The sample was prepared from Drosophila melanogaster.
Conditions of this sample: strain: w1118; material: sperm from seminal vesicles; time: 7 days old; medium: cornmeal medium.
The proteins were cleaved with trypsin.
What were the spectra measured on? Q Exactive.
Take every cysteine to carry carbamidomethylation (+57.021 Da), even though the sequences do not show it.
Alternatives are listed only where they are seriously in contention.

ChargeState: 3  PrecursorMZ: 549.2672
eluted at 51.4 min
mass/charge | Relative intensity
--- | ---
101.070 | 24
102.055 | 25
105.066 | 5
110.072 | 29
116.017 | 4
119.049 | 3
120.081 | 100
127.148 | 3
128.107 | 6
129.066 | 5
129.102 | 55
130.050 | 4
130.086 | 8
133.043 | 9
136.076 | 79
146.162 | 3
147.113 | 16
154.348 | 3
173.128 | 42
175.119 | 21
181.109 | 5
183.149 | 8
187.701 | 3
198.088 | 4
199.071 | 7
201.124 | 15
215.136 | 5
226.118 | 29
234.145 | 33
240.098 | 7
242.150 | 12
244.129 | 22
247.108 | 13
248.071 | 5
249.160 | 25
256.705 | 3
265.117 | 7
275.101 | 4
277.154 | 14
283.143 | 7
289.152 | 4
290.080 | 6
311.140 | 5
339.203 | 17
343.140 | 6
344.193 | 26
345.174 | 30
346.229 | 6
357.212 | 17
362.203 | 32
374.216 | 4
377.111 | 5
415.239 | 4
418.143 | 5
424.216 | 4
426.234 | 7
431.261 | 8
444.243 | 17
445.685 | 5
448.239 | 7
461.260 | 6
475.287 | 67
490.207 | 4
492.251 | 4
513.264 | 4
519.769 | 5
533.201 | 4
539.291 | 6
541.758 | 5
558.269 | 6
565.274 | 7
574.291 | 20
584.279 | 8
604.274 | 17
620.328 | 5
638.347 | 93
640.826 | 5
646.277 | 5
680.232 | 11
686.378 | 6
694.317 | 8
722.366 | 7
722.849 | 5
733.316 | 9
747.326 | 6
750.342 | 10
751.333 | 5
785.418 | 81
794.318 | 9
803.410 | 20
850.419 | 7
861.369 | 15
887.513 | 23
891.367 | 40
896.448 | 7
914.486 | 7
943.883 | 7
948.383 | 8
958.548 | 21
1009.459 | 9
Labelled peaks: 147.11 is y1 +K | 234.15 is y2 +S | 362.20 is y3 +Q | 475.29 is y4 +I | 638.35 is y5 +Y | 785.42 is y6 +F | 244.13 is b2 +DK | 357.21 is b3 +I | 444.24 is b4 +S | 604.27 is b5 +C | 733.32 is b6 +E | 861.37 is b7 +Q | 750.34 is b12++ | 129.10 is y1-H2O | 130.09 is y1-NH3 | 344.19 is y3-H2O | 345.17 is y3-NH3 | 896.45 is y7-NH3 | 448.24 is y7-H2O++ | 226.12 is b2-H2O | 339.20 is b3-H2O | 426.23 is b4-H2O | 173.13 is IS-CO internal | 201.12 is IS internal | 242.15 is IQ internal | 248.07 is SC internal | 249.16 is YI-CO internal | 277.15 is YI internal | 283.14 is FY-CO internal | 290.08 is CE internal | 311.14 is FY internal | 377.11 is SCE internal | 101.07 is Q immonium | 102.06 is E immonium | 120.08 is F immonium | 133.04 is C(cam) immonium | 136.08 is Y immonium
Match: DKISCEQFYIQSK
P(correct): 99%
Precursor mass error: -1.2 ppm
Bond coverage: 11 of 12
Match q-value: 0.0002
Protein match: Glycerol-3-phosphate dehydrogenase (Gpo3, Q8MR87)
Location: 261-273
Observed mass: 1644.780 Da
Order not shown by the fragments: D1-K2